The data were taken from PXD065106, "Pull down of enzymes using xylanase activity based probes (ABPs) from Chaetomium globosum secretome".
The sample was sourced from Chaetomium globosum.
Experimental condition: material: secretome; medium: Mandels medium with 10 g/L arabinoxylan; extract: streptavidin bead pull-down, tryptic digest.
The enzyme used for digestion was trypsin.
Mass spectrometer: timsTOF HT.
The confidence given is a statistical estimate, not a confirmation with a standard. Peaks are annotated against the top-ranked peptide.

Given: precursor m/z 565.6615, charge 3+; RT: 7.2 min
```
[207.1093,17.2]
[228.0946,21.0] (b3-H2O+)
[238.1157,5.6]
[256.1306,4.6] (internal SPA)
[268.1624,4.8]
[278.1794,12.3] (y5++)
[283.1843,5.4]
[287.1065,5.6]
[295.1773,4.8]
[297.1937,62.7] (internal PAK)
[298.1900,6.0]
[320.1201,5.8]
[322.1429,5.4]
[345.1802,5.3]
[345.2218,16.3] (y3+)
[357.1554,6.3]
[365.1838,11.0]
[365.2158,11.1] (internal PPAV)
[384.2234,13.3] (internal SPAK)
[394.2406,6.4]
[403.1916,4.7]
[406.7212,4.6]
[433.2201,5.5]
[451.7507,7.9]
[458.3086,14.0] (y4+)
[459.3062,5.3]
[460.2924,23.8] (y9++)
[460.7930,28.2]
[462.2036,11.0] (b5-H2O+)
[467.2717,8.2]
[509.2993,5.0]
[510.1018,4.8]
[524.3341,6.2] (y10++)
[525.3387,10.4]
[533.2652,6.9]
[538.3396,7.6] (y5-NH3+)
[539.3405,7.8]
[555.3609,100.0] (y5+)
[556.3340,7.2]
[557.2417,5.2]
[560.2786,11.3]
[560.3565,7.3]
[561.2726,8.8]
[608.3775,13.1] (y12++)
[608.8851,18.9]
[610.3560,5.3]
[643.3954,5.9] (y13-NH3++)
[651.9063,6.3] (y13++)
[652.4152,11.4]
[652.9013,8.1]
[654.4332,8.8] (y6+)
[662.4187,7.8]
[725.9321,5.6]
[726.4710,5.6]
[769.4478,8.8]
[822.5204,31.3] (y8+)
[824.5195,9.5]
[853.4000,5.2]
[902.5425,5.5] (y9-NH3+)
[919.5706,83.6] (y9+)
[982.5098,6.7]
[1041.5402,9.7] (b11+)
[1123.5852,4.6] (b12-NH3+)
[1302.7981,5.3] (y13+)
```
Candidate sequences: {"ASSFSPAKPPAVPLAVR": 0.99}
Theoretical neutral mass: 1693.9515 Da; Precursor mass error: +6.6 ppm; Intensity explained: 60%; Bonds covered: 9 of 16; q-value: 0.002; From protein: Glutaminase A (CHGG_08689, Q2GTL5); Location: 16-32; Species: Chaetomium globosum; Termini: one end was not made by the enzyme; Stretches of unproven order: A1-F4, P6-A7, P10-A11, A15-R17